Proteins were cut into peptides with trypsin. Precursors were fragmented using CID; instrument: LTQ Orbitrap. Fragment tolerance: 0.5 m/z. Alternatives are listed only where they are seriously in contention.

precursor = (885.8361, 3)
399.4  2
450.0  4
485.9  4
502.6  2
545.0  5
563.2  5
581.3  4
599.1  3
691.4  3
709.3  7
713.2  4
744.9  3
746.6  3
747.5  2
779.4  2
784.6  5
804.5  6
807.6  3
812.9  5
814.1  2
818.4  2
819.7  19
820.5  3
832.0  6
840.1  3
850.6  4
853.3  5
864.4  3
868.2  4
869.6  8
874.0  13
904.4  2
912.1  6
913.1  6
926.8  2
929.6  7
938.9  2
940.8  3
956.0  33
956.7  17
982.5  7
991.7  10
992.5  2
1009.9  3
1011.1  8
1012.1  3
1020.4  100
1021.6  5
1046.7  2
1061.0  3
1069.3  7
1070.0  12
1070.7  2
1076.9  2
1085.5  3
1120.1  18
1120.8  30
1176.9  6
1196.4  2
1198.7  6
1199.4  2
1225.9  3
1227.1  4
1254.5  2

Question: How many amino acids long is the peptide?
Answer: Its length is 25 residues.

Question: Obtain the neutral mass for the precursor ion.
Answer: 2654.486 Da, obtained as 3 × (m/z − 1.00728).

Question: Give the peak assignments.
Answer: 819.7 y14(2+); 956.0 y17(2+); 991.7 y18(2+); 1020.4 y19(2+); 1021.6 b20(2+); 1070.0 y20(2+); 1120.1 y21(2+); 1176.9 y22(2+); 1198.7 b23(2+)

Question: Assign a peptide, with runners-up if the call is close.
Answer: TTTITVGASSVPHAQILKHVQPELK - almost certain, 99%

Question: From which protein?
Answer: Lipoprotein (lp_2350, F9UQQ2), residues 30 to 54.

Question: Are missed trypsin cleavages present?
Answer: The enzyme failed to cut after K18, giving a count of 1.